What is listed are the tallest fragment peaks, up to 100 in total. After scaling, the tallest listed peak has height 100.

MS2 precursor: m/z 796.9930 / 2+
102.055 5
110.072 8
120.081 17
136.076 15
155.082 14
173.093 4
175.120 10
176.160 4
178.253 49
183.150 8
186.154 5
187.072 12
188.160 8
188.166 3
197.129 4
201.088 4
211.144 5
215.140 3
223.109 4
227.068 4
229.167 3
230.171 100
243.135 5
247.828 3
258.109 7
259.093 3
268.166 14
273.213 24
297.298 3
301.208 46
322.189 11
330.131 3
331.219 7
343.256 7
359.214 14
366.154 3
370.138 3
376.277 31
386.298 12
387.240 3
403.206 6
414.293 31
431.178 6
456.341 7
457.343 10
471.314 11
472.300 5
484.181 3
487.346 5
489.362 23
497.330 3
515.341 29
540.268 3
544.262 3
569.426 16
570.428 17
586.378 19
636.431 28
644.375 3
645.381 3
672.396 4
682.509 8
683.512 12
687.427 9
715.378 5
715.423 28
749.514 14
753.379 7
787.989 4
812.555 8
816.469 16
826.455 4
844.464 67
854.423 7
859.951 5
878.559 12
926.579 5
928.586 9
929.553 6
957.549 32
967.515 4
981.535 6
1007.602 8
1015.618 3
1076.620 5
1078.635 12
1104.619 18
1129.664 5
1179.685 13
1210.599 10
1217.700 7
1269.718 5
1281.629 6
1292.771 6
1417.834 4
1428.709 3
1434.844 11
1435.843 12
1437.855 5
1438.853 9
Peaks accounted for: {"376.277": "y1", "489.362": "y2", "636.431": "y3", "749.514": "y4", "878.559": "y5", "1007.602": "y6", "1078.635": "y7", "1179.685": "y8", "1292.771": "y9", "301.208": "b1", "414.293": "b2", "515.341": "b3", "586.378": "b4", "715.423": "b5", "844.464": "b6", "957.549": "b7", "1104.619": "b8", "1217.700": "b9", "497.330": "b3-H2O", "826.455": "b6-H2O", "273.213": "a1", "386.298": "a2", "487.346": "a3", "687.427": "a5", "816.469": "a6", "929.553": "a7", "1076.620": "a8", "787.989": "precursor-H2O²⁺", "155.082": "internal TA-H2O", "173.093": "internal TA", "197.129": "internal LT-H2O", "201.088": "internal AE", "215.140": "internal LT", "243.135": "internal EI", "259.093": "internal EE", "330.131": "internal AEE", "431.178": "internal TAEE", "102.055": "imm. E", "120.081": "imm. F", "230.171": "tag ion"}
Candidate sequences:
#1 [TMT6plex]-ALTAEEIFLK[TMT6plex] - confident
Molecular formula: C69[13C]8H127N13[15N]2O20 | Theoretical neutral mass: 1591.9591 Da | Mass error: +7.8 ppm | Source protein: Transposase (Dhaf_1171, B8G115)

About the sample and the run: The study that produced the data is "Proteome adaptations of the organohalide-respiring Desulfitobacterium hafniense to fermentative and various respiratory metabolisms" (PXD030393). Source organism: Desulfitobacterium hafniense DCB-2. Enzyme used for proteolysis: trypsin. MS/MS on Orbitrap Fusion Lumos, fragmentation by HCD.